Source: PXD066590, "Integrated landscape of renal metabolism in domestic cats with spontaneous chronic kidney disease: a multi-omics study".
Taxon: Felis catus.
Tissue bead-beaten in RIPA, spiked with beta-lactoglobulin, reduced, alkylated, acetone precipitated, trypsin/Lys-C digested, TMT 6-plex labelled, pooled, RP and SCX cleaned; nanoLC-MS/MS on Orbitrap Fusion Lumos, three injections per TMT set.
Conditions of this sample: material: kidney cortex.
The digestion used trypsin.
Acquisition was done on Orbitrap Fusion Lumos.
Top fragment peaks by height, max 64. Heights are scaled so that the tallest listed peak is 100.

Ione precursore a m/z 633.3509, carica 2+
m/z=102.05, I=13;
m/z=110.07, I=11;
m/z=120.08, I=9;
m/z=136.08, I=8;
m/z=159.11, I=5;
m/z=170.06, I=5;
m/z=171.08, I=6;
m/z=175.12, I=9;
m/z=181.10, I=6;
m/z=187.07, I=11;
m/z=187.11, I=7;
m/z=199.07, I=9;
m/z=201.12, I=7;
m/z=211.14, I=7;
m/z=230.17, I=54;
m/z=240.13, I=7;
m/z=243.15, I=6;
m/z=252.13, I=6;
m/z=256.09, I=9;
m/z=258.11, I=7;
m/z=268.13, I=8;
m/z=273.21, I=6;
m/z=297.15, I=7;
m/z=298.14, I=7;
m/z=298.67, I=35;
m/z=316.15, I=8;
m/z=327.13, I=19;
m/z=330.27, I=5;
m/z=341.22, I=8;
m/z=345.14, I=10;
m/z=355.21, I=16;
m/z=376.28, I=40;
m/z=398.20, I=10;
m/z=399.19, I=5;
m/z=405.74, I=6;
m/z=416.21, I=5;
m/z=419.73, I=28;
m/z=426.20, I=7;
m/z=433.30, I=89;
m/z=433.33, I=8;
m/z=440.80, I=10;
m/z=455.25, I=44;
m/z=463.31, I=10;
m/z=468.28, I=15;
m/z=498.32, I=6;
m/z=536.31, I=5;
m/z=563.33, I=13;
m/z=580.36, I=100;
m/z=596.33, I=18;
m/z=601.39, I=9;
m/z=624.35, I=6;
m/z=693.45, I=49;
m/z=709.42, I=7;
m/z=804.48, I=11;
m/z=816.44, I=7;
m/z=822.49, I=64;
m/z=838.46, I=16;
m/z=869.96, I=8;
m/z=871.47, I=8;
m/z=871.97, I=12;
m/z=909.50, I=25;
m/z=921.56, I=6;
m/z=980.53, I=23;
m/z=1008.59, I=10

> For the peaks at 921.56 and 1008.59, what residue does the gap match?
Difference 87.03, in line with serine (S) (residue mass 87.03).

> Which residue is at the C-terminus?
K, lysine.

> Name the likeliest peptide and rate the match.
AGESVELFGK(+229.16)
Estimated confidence: very strong, 99%
Other possibilities: none

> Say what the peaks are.
Imm-E	102.05
Imm-F	120.08
internal SV-CO	159.11
internal GE	187.07
internal SV	187.11
cleaved tag	230.17
b3	258.11
internal ESV-H2O	298.14
internal ESV	316.15
b4-H2O	327.13
b4	345.14
y1	376.28
b5-H2O	426.20
y2	433.30
y3	580.36
prec-H2O(2+)	624.35
y4	693.45
y5-H2O	804.48
y5	822.49
y6	921.56
y7	1008.59

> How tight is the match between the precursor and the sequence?
m/z (calc) = 633.3506; error = +0.5 ppm.

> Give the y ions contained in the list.
y1, y2, y3, y4, y5, y6 and y7.

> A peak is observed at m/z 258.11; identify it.
The ion b3 accounts for m/z 258.11: the first 3 residues (AGE), charge 1+.